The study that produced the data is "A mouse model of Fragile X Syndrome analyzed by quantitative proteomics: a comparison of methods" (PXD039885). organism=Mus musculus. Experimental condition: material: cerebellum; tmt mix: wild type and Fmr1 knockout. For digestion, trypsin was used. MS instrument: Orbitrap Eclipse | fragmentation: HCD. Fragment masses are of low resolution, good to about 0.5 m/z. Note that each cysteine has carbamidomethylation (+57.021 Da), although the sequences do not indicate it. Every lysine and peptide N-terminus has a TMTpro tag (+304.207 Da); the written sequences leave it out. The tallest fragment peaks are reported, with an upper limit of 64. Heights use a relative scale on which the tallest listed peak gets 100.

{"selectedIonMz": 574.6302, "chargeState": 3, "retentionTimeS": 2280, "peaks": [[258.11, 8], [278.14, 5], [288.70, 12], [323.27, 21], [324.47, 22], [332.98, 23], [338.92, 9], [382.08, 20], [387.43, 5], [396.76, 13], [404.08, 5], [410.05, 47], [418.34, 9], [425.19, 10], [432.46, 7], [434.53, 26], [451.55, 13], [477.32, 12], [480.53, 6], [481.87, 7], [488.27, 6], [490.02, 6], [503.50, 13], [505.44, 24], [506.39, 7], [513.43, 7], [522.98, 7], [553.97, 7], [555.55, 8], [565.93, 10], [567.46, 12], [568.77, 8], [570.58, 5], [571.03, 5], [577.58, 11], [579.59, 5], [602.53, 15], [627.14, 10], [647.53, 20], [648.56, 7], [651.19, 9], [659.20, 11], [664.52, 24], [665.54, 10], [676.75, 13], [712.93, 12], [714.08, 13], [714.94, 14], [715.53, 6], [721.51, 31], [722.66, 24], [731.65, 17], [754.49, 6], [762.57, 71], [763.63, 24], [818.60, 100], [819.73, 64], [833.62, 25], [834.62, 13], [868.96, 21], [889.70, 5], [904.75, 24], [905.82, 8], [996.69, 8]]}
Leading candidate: EAAADAAPGPSASFR
Confidence in the match: 99%
Other candidates: nothing close
Modifications: only the fixed ones
Calculated monoisotopic mass: 1720.8705 Da
Precursor error: -1.0 ppm
Explained intensity: 55%
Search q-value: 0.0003
Precursor neutral mass: 1720.869 Da
Peak annotations: 332.98 y6(2+), 410.05 y8(2+), 434.53 b1, 480.53 y4, 505.44 b2, 506.39 b2 13C, 567.46 y5, 647.53 b4, 664.52 y6, 665.54 y6 13C, 721.51 y7, 762.57 b5, 763.63 b5 13C, 818.60 y8, 819.73 y8 13C, 833.62 b6, 834.62 b6 13C, 889.70 y9, 904.75 b7, 905.82 b7 13C